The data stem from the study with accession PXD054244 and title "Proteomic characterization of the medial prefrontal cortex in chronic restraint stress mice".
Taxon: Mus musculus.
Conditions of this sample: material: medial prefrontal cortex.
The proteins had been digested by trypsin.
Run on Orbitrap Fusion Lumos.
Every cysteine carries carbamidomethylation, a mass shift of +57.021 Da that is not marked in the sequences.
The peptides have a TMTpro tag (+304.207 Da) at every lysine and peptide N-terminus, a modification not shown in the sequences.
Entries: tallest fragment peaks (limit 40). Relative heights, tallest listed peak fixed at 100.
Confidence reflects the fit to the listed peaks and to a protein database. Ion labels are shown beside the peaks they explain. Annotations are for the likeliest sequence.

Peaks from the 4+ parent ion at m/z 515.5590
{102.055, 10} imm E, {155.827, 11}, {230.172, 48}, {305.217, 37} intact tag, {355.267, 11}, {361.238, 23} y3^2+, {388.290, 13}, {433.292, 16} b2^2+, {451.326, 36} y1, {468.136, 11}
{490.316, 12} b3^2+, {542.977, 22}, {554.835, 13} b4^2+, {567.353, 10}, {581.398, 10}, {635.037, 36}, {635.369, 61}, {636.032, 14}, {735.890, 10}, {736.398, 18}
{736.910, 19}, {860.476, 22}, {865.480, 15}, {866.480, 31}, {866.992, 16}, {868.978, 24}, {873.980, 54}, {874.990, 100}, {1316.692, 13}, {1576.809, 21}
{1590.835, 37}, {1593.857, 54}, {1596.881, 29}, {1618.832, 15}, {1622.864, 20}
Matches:
1. KQNETENRK (90%)
Modifications: only the fixed ones; Formula: C69[13C]21H154N20[15N]6O27; Monoisotopic mass: 2058.2003 Da; Share of listed intensity explained: 16%; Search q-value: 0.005; Organism: Mus musculus; Neutral mass: 2058.207 Da